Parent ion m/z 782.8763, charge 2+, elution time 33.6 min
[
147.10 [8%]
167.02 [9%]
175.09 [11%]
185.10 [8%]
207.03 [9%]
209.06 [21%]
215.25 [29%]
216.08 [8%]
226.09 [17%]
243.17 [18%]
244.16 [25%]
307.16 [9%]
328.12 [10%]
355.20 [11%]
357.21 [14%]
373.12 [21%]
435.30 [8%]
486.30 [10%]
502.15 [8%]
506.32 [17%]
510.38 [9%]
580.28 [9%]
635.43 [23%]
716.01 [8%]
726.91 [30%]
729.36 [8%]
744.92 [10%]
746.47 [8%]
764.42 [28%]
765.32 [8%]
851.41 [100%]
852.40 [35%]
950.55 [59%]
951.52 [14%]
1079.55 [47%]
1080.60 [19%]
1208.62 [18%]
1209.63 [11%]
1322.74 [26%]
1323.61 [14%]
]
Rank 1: LENEEVSEQ[Deamidated]AFIR
Estimated confidence: 0.99
Other possibilities: none close
Molecular formula: C67H105N17O26; Monoisotopic mass: 1563.7417 Da; Mass error: -2.3 ppm; Matched intensity: 68%; Bonds covered: 10 of 12; Organism: Ruminiclostridium cellulolyticum; Measured neutral mass: 1563.738 Da; Order taken from the database: L1-E2, F11-I12
Explained peaks:
m/z 175.09: y1
m/z 435.30: y3
m/z 506.32: y4
m/z 635.43: y5
m/z 764.42: y6
m/z 851.41: y7
m/z 950.55: y8
m/z 1079.55: y9
m/z 1208.62: y10
m/z 1322.74: y11
m/z 243.17: b2
m/z 357.21: b3
m/z 486.30: b4
m/z 746.47: y6-H2O
m/z 215.25: a2
m/z 765.32: y6 13C
m/z 852.40: y7 13C
m/z 951.52: y8 13C
m/z 1080.60: y9 13C
m/z 1209.63: y10 13C
m/z 1323.61: y11 13C

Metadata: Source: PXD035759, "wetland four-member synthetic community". Protease used: trypsin. Peptides were fragmented with HCD and the spectra were recorded on LTQ Orbitrap Elite. Fragment masses are of low resolution, good to about 0.5 m/z.